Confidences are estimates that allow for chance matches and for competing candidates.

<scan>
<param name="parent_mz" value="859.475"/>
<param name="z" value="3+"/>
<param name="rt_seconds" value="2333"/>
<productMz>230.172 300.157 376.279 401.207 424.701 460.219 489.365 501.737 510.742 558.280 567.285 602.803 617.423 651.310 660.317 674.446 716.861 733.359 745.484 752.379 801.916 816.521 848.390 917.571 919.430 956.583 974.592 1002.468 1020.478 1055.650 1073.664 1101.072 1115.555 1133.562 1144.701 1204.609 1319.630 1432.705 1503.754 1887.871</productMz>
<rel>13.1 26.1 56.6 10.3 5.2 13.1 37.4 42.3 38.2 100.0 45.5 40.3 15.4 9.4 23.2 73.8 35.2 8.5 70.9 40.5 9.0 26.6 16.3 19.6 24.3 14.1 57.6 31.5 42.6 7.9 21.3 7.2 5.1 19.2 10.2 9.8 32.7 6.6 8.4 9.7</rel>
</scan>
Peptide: [+229.1629]-SGETEDATIADLAVGTAAGQIK[+229.1629] (0.99)
Mods: a TMT 6/10/11-plex tag on the N-terminus and a TMT 6/10/11-plex tag on K22
Chemical formula: C104[13C]8H188N26[15N]2O40
Backbone bonds with an ion: 17 of 21
Neutral mass: 2575.403 Da
Residues whose order the peaks leave open: S1-E5
Matched peaks: y1 = 376.279; y2 = 489.365; y3 = 617.423; y4 = 674.446; y5 = 745.484; y6 = 816.521; y7 = 917.571; y8 = 974.592; y9 = 1073.664; y10 = 1144.701; b5 = 733.359; b6 = 848.390; b7 = 919.430; b8 = 1020.478; b9 = 1133.562; b10 = 1204.609; b11 = 1319.630; b12 = 1432.705; b13 = 1503.754; y8-18 = 956.583; y9-18 = 1055.650; b8-18 = 1002.468; b9-18 = 1115.555; internal IAD = 300.157; internal DATI = 401.207; whole tag = 230.172

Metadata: Protein digestion was performed with trypsin. Fragmentation technique: HCD.